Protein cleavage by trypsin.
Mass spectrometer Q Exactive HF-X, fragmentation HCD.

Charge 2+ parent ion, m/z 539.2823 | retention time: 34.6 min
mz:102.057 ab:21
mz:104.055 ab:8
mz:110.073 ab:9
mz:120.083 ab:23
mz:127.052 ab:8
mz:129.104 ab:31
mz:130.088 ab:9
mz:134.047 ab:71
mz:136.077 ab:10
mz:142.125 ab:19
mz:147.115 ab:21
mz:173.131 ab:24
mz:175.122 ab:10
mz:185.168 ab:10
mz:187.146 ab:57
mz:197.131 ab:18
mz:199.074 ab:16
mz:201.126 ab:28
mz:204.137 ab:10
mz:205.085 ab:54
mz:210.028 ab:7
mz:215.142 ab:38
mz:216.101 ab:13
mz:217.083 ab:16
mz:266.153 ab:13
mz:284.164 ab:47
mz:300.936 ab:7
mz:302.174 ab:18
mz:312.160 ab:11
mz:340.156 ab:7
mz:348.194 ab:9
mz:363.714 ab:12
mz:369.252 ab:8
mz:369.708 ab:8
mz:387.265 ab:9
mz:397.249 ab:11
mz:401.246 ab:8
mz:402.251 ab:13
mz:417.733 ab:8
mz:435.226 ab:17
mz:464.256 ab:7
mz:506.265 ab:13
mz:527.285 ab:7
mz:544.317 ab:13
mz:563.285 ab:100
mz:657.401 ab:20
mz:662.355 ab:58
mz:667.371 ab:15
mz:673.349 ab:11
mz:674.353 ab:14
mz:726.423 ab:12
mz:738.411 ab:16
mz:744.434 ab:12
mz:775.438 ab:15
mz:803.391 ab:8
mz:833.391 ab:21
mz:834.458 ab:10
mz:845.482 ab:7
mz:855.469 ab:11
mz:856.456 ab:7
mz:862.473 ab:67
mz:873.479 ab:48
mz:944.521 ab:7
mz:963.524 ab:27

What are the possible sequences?
KSLTNLSEAD
Chance of being right: 99%

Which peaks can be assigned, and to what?
134.047 → y1
205.085 → y2
873.479 → b8
102.057 → E immonium
657.401 → b6
544.317 → b5
363.714 → b7-H2O++
744.434 → b7
726.423 → b7-H2O
855.469 → b8-H2O
944.521 → b9
856.456 → b8-NH3
845.482 → a8
527.285 → b5-NH3
Another precursor seems to contribute: ITSLVGASGSGK, charge 2, m/z 538.81; its peaks: y1 147.115, y2 204.137, b2 215.142, b3 302.174, y4 348.194, y5 435.226, y6 506.265, y7 563.285, y8 662.355, y9 775.438, y10 862.473, y11 963.524